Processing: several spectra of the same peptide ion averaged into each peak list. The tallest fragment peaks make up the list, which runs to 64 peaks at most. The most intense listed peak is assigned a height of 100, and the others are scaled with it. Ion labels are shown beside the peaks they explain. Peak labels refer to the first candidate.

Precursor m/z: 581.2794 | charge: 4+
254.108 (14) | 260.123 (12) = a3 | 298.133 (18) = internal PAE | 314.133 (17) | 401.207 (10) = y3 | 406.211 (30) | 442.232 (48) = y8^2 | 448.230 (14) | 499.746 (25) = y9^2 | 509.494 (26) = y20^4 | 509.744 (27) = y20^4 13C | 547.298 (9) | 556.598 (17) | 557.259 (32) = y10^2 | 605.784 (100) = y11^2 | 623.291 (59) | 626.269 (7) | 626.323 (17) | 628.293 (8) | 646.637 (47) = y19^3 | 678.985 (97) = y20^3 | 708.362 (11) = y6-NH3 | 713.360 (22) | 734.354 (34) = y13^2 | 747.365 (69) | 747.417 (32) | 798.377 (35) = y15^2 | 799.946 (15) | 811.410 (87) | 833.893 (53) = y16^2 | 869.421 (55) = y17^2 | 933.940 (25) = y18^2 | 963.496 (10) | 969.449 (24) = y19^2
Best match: TDAPAEAAGAEKPDDSAPARPER
Conf.: 99%
Modified residues: none | Chemical formula: C95H152N30O38 | Explained intensity: 61% | Bonds covered: 12 of 22

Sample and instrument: Organism(s): Zea mays. The experiment used CID for fragmentation.